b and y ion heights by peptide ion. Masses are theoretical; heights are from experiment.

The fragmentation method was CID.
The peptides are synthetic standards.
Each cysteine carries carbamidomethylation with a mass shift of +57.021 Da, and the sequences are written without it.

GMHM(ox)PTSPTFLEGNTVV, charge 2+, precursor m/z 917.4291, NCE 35
318.2024 / 3 <y3>
326.1281 / 1 <b3>
428.1780 / 1 <b8(2+)>
432.2453 / 2 <y4>
473.1635 / 9 <b4>
478.7019 / 2 <b9(2+)>
489.2667 / 3 <y5>
552.2361 / 1 <b10(2+)>
570.2163 / 4 <b5>
618.3093 / 9 <y6>
671.2640 / 19 <b6>
673.2994 / 4 <b12(2+)>
701.8101 / 5 <b13(2+)>
731.3934 / 12 <y7>
758.2960 / 22 <b7>
809.3554 / 48 <b15(2+)>
855.3488 / 38 <b8>
858.8896 / 100 <b16(2+)>
878.4618 / 13 <y8>
888.9184 / 5 <y16(2+)>
956.3964 / 7 <b9>
979.5095 / 1 <y9>
1076.5623 / 21 <y10>
1103.4648 / 18 <b10>
1163.5942 / 14 <y11>
1216.5490 / 31 <b11>
1345.5916 / 29 <b12>
1361.6947 / 11 <y13>
1402.6130 / 8 <b13>
1508.7301 / 2 <y14>
1516.6559 / 9 <b14>
1617.7036 / 3 <b15>

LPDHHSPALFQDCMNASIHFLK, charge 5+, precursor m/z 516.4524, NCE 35
147.1128 / 1 <y1>
200.7678 / 1 <b5(3+)>
204.1363 / 1 <y3(2+)>
211.1441 / 1 <b2>
229.7785 / 1 <b6(3+)>
232.1186 / 1 <b4(2+)>
248.8183 / 1 <y6(3+)>
260.1969 / 2 <y2>
262.1294 / 1 <b7(3+)>
272.4973 / 3 <y7(3+)>
285.8084 / 1 <b8(3+)>
310.5116 / 1 <y8(3+)>
323.5031 / 1 <b9(3+)>
326.1711 / 2 <b3>
329.2078 / 1 <y5(2+)>
344.1641 / 2 <b6(2+)>
354.1918 / 2 <y9(3+)>
372.5259 / 11 <b10(3+)>
372.7238 / 11 <y6(2+)>
407.2653 / 9 <y3>
407.5353 / 9 <y10(3+)>
408.2423 / 8 <y7(2+)>
415.2121 / 39 <b11(3+)>
428.2090 / 5 <b8(2+)>
445.8777 / 13 <y11(3+)>
453.5544 / 42 <b12(3+)>
463.2299 / 1 <b4>
465.2638 / 34 <y8(2+)>
484.7511 / 35 <b9(2+)>
488.5638 / 20 <y12(3+)>
506.8980 / 30 <b13(3+)>
530.7841 / 34 <y9(2+)>
537.5867 / 2 <y13(3+)>
544.3242 / 5 <y4>
550.5781 / 5 <b14(3+)>
558.2853 / 63 <b10(2+)>
575.2813 / 1 <y14(3+)>
588.5925 / 2 <b15(3+)>
600.2889 / 2 <b5>
610.7994 / 54 <y10(2+)>
612.2715 / 12 <b16(3+)>
622.3146 / 19 <b11(2+)>
631.3113 / 3 <y16(3+)>
657.4083 / 1 <y5>
660.3220 / 6 <y17(3+)>
668.3129 / 100 <y11(2+)>
679.8280 / 13 <b12(2+)>
687.3209 / 2 <b6>
706.0083 / 1 <y18(3+)>
732.3421 / 11 <y12(2+)>
744.4403 / 3 <y6>
751.6946 / 5 <y19(3+)>
759.8433 / 8 <b13(2+)>
773.6860 / 1 <b20(3+)>
784.3737 / 1 <b7>
811.3807 / 1 <b21(3+)>
815.4774 / 1 <y7>
825.3636 / 1 <b14(2+)>
855.4108 / 1 <b8>
862.4184 / 1 <y14(2+)>
917.9036 / 1 <b16(2+)>
929.5203 / 1 <y8>
961.4196 / 1 <b17(2+)>
1216.5674 / 1 <b21(2+)>

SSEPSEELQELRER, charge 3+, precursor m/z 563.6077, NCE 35
175.0713 / 2 <b2>
175.1190 / 2 <y1>
287.1770 / 2 <y4(2+)>
304.1139 / 3 <b3>
304.1616 / 3 <y2>
351.6983 / 1 <y5(2+)>
401.1667 / 1 <b4>
415.7276 / 1 <y6(2+)>
460.2627 / 1 <y3>
472.2696 / 2 <y7(2+)>
488.1987 / 1 <b5>
536.7909 / 3 <y8(2+)>
573.3467 / 1 <y4>
601.3122 / 1 <y9(2+)>
617.2413 / 1 <b6>
644.8282 / 4 <y10(2+)>
693.3308 / 100 <b12(2+)>
693.3546 / 100 <y11(2+)>
702.3893 / 1 <y5>
746.2839 / 1 <b7>
757.8521 / 35 <b13(2+)>
757.8759 / 35 <y12(2+)>
801.3919 / 2 <y13(2+)>
830.4479 / 1 <y6>
859.3680 / 1 <b8>
943.5320 / 1 <y7>
987.4266 / 1 <b9>
1116.4691 / 1 <b10>
1201.6172 / 1 <y9>

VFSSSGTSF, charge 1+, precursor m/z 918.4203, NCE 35
334.1761 / 2 <b3>
354.1660 / 2 <y3>
411.1874 / 2 <y4>
421.2082 / 3 <b4>
498.2195 / 26 <y5>
508.2402 / 12 <b5>
565.2617 / 14 <b6>
585.2515 / 37 <y6>
666.3093 / 42 <b7>
672.2835 / 100 <y7>
753.3414 / 53 <b8>
819.3519 / 10 <y8>

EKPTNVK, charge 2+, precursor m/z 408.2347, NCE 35
228.6263 / 100 <b4(2+)>
231.1396 / 1 <y4(2+)>
246.1812 / 1 <y2>
279.6659 / 3 <y5(2+)>
285.6477 / 2 <b5(2+)>
343.7134 / 4 <y6(2+)>
355.1976 / 1 <b3>
461.2718 / 1 <y4>
558.3246 / 61 <y5>
669.3566 / 1 <b6>

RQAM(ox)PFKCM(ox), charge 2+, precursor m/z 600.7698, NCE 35
252.1234 / 1 <b4(2+)>
285.1670 / 4 <b2>
300.6497 / 1 <b5(2+)>
301.1273 / 1 <y4(2+)>
326.0839 / 67 <y2>
356.2041 / 9 <b3>
374.1840 / 2 <b6(2+)>
423.1714 / 2 <y6(2+)>
438.2314 / 3 <b7(2+)>
454.1789 / 20 <y3>
503.2395 / 76 <b4>
518.2468 / 100 <b8(2+)>
522.7192 / 1 <y8(2+)>
600.2922 / 1 <b5>
601.2473 / 1 <y4>
698.3000 / 55 <y5>
747.3607 / 39 <b6>
845.3354 / 4 <y6>
875.4556 / 87 <b7>
916.3726 / 3 <y7>
1035.4863 / 7 <b8>
1044.4312 / 2 <y8>

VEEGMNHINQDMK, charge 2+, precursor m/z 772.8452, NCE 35
229.1183 / 5 <b2>
278.1533 / 40 <y2>
358.1609 / 13 <b3>
393.1802 / 10 <y3>
399.1660 / 7 <b7(2+)>
415.1823 / 11 <b4>
443.2160 / 4 <y7(2+)>
500.2375 / 6 <y8(2+)>
521.2388 / 9 <y4>
546.2228 / 6 <b5>
576.7587 / 1 <b10(2+)>
594.2684 / 82 <y10(2+)>
634.2722 / 10 <b11(2+)>
635.2817 / 65 <y5>
658.7897 / 82 <y11(2+)>
660.2657 / 10 <b6>
699.7925 / 19 <b12(2+)>
723.3110 / 22 <y12(2+)>
748.3658 / 33 <y6>
797.3246 / 23 <b7>
885.4247 / 38 <y7>
910.4088 / 56 <b8>
999.4677 / 32 <y8>
1024.4517 / 18 <b9>
1130.5082 / 9 <y9>
1152.5103 / 13 <b10>
1187.5295 / 20 <y10>
1267.5372 / 100 <b11>
1316.5721 / 15 <y11>
1398.5776 / 20 <b12>

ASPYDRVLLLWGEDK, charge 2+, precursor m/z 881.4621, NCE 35
262.1397 / 10 <y2>
391.1823 / 4 <y3>
395.1981 / 1 <b7(2+)>
419.1925 / 1 <b4>
448.2038 / 42 <y4>
487.2713 / 2 <y8(2+)>
508.2822 / 1 <b9(2+)>
534.2195 / 3 <b5>
564.8242 / 2 <b10(2+)>
614.8561 / 43 <y10(2+)>
634.2831 / 78 <y5>
657.8639 / 3 <b11(2+)>
672.3695 / 4 <y11(2+)>
686.3746 / 3 <b12(2+)>
690.3206 / 8 <b6>
747.3672 / 58 <y6>
750.8959 / 6 <b13(2+)>
753.9012 / 3 <y12(2+)>
789.3890 / 13 <b7>
802.4276 / 100 <y13(2+)>
808.4094 / 9 <b14(2+)>
845.9436 / 14 <y14(2+)>
860.4512 / 45 <y7>
902.4730 / 28 <b8>
973.5353 / 13 <y8>
1015.5571 / 59 <b9>
1072.6038 / 6 <y9>
1128.6411 / 94 <b10>
1228.7048 / 22 <y10>
1314.7205 / 60 <b11>
1343.7318 / 5 <y11>
1371.7419 / 9 <b12>
1500.7845 / 27 <b13>
1506.7952 / 2 <y12>
1603.8479 / 2 <y13>
1615.8115 / 22 <b14>